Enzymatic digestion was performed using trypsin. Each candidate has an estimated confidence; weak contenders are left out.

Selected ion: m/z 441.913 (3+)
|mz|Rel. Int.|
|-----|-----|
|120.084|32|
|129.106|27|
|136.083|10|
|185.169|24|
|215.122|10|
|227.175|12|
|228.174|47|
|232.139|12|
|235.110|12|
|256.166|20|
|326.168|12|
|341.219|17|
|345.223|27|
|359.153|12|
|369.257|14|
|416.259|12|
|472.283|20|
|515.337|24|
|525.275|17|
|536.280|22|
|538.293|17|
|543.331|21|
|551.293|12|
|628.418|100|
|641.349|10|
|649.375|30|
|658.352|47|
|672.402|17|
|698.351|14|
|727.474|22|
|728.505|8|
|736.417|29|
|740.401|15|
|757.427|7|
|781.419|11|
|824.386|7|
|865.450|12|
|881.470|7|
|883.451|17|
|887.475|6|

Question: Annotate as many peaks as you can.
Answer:
m/z 232.139: y2
m/z 345.223: y3
m/z 543.331: y5
m/z 658.352: y6
m/z 757.427: y7
m/z 341.219: b3
m/z 781.419: b7
m/z 740.401: y7-NH3

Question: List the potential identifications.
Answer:
1. VIQPEVDTPLGR (confident, 99%)